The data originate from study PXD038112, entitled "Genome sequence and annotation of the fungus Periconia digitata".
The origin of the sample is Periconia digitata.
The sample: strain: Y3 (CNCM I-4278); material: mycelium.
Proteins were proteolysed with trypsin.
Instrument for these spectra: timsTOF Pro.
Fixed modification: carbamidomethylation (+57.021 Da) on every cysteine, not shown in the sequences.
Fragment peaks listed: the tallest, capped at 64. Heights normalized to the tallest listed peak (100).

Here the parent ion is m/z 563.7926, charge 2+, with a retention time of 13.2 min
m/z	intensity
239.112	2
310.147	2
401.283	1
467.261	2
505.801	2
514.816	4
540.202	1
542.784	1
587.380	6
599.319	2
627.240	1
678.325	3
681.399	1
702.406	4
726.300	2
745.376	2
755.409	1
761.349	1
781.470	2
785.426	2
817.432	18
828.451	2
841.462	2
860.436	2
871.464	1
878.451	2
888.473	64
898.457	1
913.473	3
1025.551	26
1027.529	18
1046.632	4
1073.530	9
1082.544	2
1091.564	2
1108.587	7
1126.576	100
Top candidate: THADDSVLLR (confidence 99%)
Chemical formula: C47H79N15O17 | Calculated mass: 1125.5778 Da | Mass error: -6.4 ppm | Bond coverage: 7 of 9 | Source protein: C2H2-type domain-containing protein (PDIGIT_LOCUS6155, A0A9W4UD08) | Location: 128-137 | Species: Periconia digitata | Neutral mass: 1125.571 Da
Labelled peaks:
b2	239.11
b3	310.15
y3	401.28
b5	540.20
y5	587.38
b6	627.24
y6	702.41
b7	726.30
y7	817.43
y8-NH3	871.46
y8	888.47
y9	1025.55
prec	1126.58